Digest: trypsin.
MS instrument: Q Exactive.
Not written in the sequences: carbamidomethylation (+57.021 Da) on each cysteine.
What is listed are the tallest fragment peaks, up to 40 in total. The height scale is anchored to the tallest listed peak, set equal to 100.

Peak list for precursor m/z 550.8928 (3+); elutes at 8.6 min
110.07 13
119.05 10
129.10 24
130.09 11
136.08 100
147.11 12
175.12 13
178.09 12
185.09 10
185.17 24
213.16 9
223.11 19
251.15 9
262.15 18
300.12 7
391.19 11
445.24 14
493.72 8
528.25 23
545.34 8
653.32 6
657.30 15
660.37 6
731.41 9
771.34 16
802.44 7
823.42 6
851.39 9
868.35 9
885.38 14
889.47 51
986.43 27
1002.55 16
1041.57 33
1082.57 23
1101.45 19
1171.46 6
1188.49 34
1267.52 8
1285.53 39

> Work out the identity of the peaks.
immonium Y 136.08
y11 1285.53
y10 1188.49
y8 986.43
y4 528.25
y9 1101.45
a2 223.11
y2 262.15
y6 771.34
y5 657.30
y7 885.38
y1 175.12
immonium H 110.07
y3 391.19
PS internal 185.09
y7-NH3 868.35
y11-H2O 1267.52
y8^2+ 493.72
SDP internal 300.12
y10-NH3 1171.46

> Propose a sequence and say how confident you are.
YSDPSDTNNEHESR
Estimated probability: 0.99
Other candidates: none in contention

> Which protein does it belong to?
Ubiquitin carboxyl-terminal hydrolase (552324, A0A7M7R8P2), residues 381 to 394.

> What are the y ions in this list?
y1, y2, y3, y4, y5, y6, y7, y8, y9, y10 and y11.